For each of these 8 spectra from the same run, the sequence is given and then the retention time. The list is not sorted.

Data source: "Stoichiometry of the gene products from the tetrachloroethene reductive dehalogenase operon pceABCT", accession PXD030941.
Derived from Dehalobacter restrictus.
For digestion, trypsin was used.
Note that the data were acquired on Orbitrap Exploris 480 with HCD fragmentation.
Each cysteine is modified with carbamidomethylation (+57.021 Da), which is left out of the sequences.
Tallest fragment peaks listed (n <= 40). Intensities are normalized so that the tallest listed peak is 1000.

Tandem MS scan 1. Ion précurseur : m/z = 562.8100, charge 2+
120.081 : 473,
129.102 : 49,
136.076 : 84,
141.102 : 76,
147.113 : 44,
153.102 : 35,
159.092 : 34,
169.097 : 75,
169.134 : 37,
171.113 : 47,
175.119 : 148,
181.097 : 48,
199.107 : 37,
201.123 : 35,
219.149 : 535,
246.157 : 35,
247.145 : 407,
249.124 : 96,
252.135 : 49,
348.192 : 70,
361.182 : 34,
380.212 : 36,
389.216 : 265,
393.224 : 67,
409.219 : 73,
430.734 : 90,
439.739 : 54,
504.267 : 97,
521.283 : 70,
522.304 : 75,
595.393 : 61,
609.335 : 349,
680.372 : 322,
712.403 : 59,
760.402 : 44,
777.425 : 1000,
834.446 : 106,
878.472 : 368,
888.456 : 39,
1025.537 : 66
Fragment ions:
175.119: y1
409.219: y3
522.304: y4
609.335: y5
680.372: y6
777.425: y7
389.216: y7^2
878.472: y8
439.739: y8^2
1025.537: y9
247.145: b2
348.192: b3
760.402: y7-17
380.212: y7-18^2
430.734: y8-18^2
504.267: y9-18^2
219.149: a2
141.102: internal PA-28
169.097: internal PA
171.113: internal TP-28
181.097: internal TP-18
199.107: internal TP
201.123: internal SL
249.124: internal FT
120.081: F immonium
Match: VFTPASLFSR (very high)
Elution time: 66.7 minutes

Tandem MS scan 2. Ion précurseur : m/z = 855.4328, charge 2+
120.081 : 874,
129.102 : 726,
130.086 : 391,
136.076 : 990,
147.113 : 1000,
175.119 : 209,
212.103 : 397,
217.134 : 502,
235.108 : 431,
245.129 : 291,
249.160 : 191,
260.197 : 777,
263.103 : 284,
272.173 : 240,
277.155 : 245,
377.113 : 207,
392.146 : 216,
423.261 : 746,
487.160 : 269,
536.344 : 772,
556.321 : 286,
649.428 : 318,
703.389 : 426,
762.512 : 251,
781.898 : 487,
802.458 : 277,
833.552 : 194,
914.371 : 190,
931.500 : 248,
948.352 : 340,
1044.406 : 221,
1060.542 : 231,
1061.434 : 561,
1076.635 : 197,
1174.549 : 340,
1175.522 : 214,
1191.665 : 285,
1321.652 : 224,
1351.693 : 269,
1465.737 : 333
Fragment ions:
147.113: y1
260.197: y2
423.261: y3
536.344: y4
649.428: y5
762.512: y6
833.552: y7
1076.635: y9
1191.665: y10
1351.693: y11
1465.737: y12
781.898: y13^2
245.129: b2
948.352: b8
1061.434: b9
129.102: y1-18
130.086: y1-17
1044.406: b9-17
217.134: a2
212.103: internal PN
249.160: internal LY-28
277.155: internal LY
487.160: internal PNCD
120.081: F immonium
136.076: Y immonium
Match: FPNCDENALILYLK (very high)
Elution time: 70.7 minutes

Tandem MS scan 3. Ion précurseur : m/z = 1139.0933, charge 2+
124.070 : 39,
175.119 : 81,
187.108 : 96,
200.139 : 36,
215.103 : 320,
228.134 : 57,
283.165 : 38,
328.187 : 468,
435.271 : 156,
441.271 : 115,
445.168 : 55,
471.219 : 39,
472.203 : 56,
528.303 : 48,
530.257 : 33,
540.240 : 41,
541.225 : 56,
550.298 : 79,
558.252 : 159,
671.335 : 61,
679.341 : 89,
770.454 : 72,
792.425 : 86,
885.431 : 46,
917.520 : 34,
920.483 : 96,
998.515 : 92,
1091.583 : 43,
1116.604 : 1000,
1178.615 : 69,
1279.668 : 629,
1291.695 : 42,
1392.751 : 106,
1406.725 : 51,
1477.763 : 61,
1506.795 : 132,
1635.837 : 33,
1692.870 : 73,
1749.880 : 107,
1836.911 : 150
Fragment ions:
175.119: y1
435.271: y3
550.298: y4
679.341: y5
792.425: y6
920.483: y7
1116.604: y9
1279.668: y10
1392.751: y11
1506.795: y12
1635.837: y13
1692.870: y14
1749.880: y15
1836.911: y16
215.103: b2
328.187: b3
441.271: b4
528.303: b5
885.431: b9
998.515: b10
187.108: a2
200.139: internal NI-28
228.134: internal NI
Match: DVIISGGENIYPVQIEDFLR (very high)
Elution time: 75.8 minutes

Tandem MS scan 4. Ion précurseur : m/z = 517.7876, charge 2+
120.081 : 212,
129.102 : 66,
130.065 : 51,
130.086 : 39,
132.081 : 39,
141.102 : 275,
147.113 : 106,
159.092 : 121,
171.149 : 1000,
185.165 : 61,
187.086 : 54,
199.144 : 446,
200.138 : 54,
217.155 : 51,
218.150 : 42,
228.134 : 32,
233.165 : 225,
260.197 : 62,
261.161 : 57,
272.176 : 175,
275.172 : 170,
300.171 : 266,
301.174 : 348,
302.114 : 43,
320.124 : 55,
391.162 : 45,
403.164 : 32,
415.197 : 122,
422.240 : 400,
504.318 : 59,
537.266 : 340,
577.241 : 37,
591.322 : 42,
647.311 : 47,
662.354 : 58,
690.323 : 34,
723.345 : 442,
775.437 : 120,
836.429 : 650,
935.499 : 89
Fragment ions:
147.113: y1
218.150: y2
275.172: y3
422.240: y4
537.266: y5
723.345: y6
836.429: y7
935.499: y8
199.144: b2
129.102: y1-18
130.086: y1-17
200.138: y2-18
171.149: a2
272.176: internal LW-28
300.171: internal LW
302.114: internal WD
320.124: internal DFG
391.162: internal DFGA
415.197: internal LWD
120.081: F immonium
159.092: W immonium
Match: VVLWDFGAK (very high)
Elution time: 65.9 minutes

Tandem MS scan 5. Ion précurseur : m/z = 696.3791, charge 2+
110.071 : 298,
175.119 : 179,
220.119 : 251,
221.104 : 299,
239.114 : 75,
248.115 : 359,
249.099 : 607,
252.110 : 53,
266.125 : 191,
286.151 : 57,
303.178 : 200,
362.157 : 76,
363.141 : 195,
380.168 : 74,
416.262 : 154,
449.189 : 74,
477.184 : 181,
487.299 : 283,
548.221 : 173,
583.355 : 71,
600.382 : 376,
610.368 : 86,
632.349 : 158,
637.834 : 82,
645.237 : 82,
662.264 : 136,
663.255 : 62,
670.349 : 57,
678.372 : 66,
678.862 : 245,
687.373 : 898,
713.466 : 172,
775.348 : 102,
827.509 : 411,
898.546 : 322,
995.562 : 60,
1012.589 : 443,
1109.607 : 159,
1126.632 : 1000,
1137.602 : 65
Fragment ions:
175.119: y1
303.178: y3
416.262: y4
487.299: y5
600.382: y6
713.466: y7
827.509: y8
898.546: y9
1012.589: y10
1126.632: y11
632.349: y12^2
266.125: b2
380.168: b3
286.151: y3-17
583.355: y6-17
995.562: y10-17
1109.607: y11-17
248.115: b2-18
249.099: b2-17
362.157: b3-18
363.141: b3-17
477.184: b4-17
548.221: b5-17
662.264: b6-17
775.348: b7-17
687.373: precursor-18^2
252.110: internal HN
110.071: H immonium
Match: QHNNANILALGAR (very high)
Elution time: 51.0 minutes

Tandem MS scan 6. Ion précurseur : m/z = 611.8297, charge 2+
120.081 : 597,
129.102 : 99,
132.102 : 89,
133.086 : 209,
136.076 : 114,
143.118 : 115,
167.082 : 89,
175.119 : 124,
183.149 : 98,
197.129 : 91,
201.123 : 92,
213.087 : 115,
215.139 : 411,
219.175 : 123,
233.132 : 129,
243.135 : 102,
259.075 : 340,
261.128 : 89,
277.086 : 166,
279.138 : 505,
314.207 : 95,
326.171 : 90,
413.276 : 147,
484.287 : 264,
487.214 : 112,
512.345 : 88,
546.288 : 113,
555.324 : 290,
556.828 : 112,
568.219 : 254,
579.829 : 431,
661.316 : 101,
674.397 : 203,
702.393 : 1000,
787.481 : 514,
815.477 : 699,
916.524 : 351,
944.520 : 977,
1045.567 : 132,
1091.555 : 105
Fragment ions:
132.102: y1
279.138: y2
484.287: b4
555.324: b5
702.393: b6
815.477: b7
944.520: b8
1091.555: b9
215.139: y2-64
261.128: y2-18
1045.567: y9-64
674.397: a6
787.481: a7
916.524: a8
579.829: precursor-64^2
243.135: internal LE
259.075: internal EM(+15.99)-18
277.086: internal EM(+15.99)
120.081: F immonium
Match: LRVDAFLEM(+15.99)L (very high)
Elution time: 75.7 minutes

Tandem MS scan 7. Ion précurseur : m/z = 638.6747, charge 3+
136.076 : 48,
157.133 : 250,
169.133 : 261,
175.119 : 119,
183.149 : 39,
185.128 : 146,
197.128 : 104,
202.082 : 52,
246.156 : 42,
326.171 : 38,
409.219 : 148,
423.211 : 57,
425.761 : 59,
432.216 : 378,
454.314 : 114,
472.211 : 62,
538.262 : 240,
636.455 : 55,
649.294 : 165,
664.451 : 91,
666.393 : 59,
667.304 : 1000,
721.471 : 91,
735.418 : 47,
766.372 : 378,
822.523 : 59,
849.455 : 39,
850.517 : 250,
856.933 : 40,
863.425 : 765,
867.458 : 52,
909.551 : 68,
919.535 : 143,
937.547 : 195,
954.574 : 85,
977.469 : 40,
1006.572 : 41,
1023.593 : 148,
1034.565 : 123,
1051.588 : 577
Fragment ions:
175.119: y1
246.156: y2
409.219: y3
538.262: y4
667.304: y5
766.372: y6
863.425: y7
432.216: y7^2
977.469: y8
185.128: b2
454.314: b4
664.451: b6
721.471: b7
850.517: b8
425.761: b8^2
937.547: b9
1051.588: b10
649.294: y5-18
423.211: y7-18^2
856.933: y15-17^2
919.535: b9-18
1034.565: b10-17
157.133: a2
636.455: a6
822.523: a8
909.551: a9
1023.593: a10
169.133: internal PV-28
197.128: internal PV
202.082: internal SN
326.171: internal PVE
136.076: Y immonium
Match: ALLRPIGESNPVEEYAR (very high)
Elution time: 57.2 minutes

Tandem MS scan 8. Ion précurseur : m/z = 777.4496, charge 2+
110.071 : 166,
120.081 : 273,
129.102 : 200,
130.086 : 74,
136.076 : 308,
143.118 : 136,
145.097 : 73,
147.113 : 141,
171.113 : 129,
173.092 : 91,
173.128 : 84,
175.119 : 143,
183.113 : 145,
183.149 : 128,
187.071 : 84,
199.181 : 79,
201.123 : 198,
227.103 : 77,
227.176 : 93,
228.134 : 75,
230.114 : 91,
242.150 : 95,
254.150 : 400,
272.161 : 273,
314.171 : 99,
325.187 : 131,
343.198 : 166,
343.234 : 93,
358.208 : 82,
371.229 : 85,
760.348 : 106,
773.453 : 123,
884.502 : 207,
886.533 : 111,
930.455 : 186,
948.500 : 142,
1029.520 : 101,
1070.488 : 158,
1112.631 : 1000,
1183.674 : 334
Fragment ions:
175.119: y1
773.453: y7
886.533: y8
1112.631: y10
1183.674: y11
201.123: b2
272.161: b3
371.229: b4
183.113: b2-18
254.150: b3-18
173.128: a2
343.234: a4
143.118: internal AV-28
145.097: internal TA-28
171.113: internal AV
173.092: internal TA
199.181: internal IL-28
227.103: internal PE
227.176: internal IL
242.150: internal AVA
314.171: internal LEA
343.198: internal TAVA
Match: VTAVAPEITILEAAR (very high)
Elution time: 68.7 minutes